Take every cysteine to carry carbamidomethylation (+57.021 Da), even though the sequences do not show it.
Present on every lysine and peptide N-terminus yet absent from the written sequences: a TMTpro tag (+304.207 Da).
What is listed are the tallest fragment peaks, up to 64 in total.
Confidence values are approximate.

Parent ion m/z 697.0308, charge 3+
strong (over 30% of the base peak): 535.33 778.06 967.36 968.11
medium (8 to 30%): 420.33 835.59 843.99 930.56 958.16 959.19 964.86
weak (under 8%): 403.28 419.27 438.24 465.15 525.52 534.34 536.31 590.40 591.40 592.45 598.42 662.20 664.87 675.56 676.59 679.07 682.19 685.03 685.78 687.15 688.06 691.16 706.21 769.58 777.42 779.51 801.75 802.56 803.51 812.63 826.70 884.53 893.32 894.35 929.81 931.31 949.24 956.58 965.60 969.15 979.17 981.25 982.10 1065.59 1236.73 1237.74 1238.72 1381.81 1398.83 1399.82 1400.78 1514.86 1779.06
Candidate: DDGKGNQSFEVER [very high, 99%]
Molecular formula: C76[13C]14H143N21[15N]4O31; Theoretical neutral mass: 2088.0733 Da; Precursor mass error: -1.3 ppm; Explained intensity: 45%; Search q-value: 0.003; Precursor neutral mass: 2088.071 Da; Order taken from the database: G3-K4, G5-S8
Interpreted peaks: 778.06 [y11^2] | 535.33 [b2] | 835.59 [y12^2] | 958.16 [b12^2] | 420.33 [b1] | 843.99 [b10^2] | 691.16 [p-H2O^3] | 893.32 [b11^2] | 403.28 [y3] | 779.51 [b9^2] | 706.21 [b8^2] | 536.31 [b2 13C] | 1065.59 [y9]

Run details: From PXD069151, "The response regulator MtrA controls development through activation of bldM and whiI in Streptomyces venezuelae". Biological source: Streptomyces venezuelae. Recorded for this sample: strain: NRRL B-65442; material: mycelium from agar colonies; time: 5 days; mixed channels: wild type and mtrA deletion, each on MYM agar and R2YE agar; genome: NZ_CP018074.1. The sample was digested using trypsin. Precursors were fragmented using CID; instrument: Orbitrap Eclipse. Low-resolution MS/MS; allow 0.5 m/z on fragment masses.